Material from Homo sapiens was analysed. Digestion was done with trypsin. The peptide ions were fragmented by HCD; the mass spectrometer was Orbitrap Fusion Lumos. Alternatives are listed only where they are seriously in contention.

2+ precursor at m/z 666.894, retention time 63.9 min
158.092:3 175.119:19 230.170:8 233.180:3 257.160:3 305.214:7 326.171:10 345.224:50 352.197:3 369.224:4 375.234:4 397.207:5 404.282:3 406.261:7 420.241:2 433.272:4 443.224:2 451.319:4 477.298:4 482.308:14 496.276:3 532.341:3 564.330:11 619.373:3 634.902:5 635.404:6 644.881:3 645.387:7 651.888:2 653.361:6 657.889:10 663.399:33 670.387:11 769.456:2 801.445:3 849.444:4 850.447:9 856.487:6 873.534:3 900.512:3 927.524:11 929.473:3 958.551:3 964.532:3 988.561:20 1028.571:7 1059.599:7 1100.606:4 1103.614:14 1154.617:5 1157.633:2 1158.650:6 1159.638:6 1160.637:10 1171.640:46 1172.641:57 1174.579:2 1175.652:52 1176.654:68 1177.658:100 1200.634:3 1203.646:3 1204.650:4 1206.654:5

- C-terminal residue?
  Residue: arginine (R).

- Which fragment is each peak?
  345.224 y3 | 663.399 b4 | 988.561 b7 | 175.119 y1 | 564.330 b3 | 927.524 y9 | 670.387 y6 | 657.889 parent-H2O²⁺ | 326.171 int(PLD) | 645.387 b4-H2O | 406.261 b1 | 305.214 intact tag | 1059.599 b8 | 635.404 a4 | 653.361 y6-NH3 | 856.487 y8 | 397.207 int(PLDA) | 477.298 b2 | 873.534 b6 | 158.092 y1-NH3 | 496.276 int(PLDAV) | 257.160 y2-NH3 | 769.456 y7 | 443.224 y4-NH3

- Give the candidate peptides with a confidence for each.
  {"[TMTpro]-TASVPLDAVR": "firm"}

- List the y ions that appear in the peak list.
  y1, y3, y6, y7, y8 and y9.